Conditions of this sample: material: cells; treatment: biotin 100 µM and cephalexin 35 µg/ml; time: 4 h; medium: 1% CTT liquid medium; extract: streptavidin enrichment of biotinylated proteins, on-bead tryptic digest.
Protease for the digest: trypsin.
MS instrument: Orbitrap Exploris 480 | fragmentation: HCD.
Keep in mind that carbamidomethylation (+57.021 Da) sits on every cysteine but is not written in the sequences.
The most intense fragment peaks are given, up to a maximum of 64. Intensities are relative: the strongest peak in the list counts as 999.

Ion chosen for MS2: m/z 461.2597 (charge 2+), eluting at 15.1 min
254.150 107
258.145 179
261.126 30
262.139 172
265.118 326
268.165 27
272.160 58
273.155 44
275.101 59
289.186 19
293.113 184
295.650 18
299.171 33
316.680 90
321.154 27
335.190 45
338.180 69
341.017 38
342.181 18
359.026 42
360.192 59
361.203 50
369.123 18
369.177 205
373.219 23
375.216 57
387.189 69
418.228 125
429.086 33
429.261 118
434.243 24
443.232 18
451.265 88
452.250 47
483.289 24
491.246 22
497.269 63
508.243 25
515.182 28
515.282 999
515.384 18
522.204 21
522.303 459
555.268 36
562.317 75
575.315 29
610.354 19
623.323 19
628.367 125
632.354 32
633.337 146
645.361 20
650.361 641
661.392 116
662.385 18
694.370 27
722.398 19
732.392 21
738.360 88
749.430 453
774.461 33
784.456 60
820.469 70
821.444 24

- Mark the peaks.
  - 338.180: y2 +YR
- 451.265: y3 +L
- 522.303: y4 +A
- 650.361: y5 +Q
- 749.430: y6 +V
- 375.216: y6(2+)
- 820.469: y7 +A
- 272.160: b3 +TAV
- 321.154: y2-NH3
- 434.243: y3-NH3
- 633.337: y5-NH3
- 254.150: b3-H2O
- 299.171: int. AVQ

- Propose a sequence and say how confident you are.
  TAVQALYR [firm]

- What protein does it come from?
  Uncharacterized protein (MXAN_0745, Q1DEB2), residues 39 to 46.

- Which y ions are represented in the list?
  y2, y3, y4, y5, y6 and y7.

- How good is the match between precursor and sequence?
  The m/z calculates to 461.2613, so the error is -3.4 ppm.